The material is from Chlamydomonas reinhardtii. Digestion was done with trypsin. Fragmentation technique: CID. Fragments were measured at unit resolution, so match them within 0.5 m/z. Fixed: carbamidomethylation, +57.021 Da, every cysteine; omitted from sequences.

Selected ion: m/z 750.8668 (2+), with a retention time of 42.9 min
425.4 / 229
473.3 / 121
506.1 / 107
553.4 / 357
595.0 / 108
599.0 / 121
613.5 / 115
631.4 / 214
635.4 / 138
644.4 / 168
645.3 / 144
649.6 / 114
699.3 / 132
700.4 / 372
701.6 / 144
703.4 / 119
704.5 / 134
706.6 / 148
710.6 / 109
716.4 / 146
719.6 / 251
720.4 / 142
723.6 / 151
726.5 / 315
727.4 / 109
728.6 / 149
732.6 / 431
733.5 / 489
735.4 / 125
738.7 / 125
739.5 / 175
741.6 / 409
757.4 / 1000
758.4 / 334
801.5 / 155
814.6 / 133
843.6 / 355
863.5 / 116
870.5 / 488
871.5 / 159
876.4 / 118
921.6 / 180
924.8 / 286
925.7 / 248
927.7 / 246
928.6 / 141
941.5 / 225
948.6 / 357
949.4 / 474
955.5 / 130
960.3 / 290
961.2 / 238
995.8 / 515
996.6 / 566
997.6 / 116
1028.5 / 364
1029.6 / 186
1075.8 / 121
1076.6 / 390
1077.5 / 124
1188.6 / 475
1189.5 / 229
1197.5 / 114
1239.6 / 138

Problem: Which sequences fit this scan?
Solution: AAAVCSALGFQYSR [confident]

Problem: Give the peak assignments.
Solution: 425.4 y(3); 473.3 b(5); 553.4 y(4); 595.0 y(10)++; 631.4 b(7); 644.4 y(11)++; 700.4 y(5); 716.4 a(8); 741.6 precursor-H2O++; 757.4 y(6); 758.4 y(6) isotope; 801.5 b(9); 870.5 y(7); 871.5 y(7) isotope; 941.5 y(8); 948.6 b(10); 1028.5 y(9); 1029.6 y(9) isotope; 1076.6 b(11); 1077.5 b(11) isotope; 1188.6 y(10); 1189.5 y(10) isotope; 1239.6 b(12)

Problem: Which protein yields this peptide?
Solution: SRCR domain-containing protein (CHLRE_02g099350v5, A0A2K3E279), residues 383 to 396.

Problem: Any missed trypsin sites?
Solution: No, none.